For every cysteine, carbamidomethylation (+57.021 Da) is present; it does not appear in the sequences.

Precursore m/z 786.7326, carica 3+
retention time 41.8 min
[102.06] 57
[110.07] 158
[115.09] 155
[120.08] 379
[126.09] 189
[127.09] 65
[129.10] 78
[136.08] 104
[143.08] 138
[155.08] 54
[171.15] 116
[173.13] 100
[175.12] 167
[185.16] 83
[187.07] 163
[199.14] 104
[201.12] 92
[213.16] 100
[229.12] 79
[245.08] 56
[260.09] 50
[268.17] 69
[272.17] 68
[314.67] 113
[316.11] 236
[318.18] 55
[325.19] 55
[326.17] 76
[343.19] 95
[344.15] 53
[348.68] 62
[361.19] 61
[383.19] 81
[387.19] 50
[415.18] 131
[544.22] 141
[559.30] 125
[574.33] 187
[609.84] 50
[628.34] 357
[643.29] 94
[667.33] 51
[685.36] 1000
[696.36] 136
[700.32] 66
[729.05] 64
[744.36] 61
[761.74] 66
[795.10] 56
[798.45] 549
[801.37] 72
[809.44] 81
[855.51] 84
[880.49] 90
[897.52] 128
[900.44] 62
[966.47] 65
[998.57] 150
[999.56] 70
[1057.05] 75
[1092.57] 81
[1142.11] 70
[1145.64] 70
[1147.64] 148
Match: ADEVEVGPLDSTFTVLGPK(ac)GER (secure, 99%)
Modifications: acetylation on K19
Molecular formula: C103H164N26O37
Theoretical neutral mass: 2357.1751 Da
Matched intensity: 66%
Bonds covered: 14 of 21
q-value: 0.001
Protein: UDP-N-acetylmuramoyl-L-alanyl-D-glutamate--2,6-diaminopimelate ligase (murE, Q9S2W7)
Location: 280-301
Neutral mass: 2357.176 Da
Order not shown by the fragments: A1-D2, P8-T12, P18-K19, G20-E21
Fragment assignments: imm(E) at 102.06; imm(F) at 120.08; imm(K(ac)-17) at 126.09; internal GP-28 at 127.09; internal GP at 155.08; internal TV-28 at 173.13; y1 at 175.12; internal VL-28 at 185.16; b2 at 187.07; internal TV at 201.12; internal VL at 213.16; internal EV at 229.12; internal DE at 245.08; internal PK(ac) at 268.17; y5(2+) at 314.67; b3 at 316.11; internal GPK(ac) at 325.19; internal PLD at 326.17; y6(2+) at 343.19; internal DEV at 344.15; y3 at 361.19; internal EVGP at 383.19; a4 at 387.19; b4 at 415.18; b5 at 544.22; y5 at 628.34; b6 at 643.29; y6 at 685.36; b7 at 700.32; y7 at 798.45; y8-17 at 880.49; y8 at 897.52; y9 at 998.57; y10 at 1145.64

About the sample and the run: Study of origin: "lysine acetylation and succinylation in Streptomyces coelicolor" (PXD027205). Organism(s): Streptomyces coelicolor. Recorded for this sample: strain: M145; material: mycelium cells; medium: TSB with 50 mM glucose; time: log phase, 2 days. Enzyme: trypsin. Measured on Q Exactive HF-X (HCD).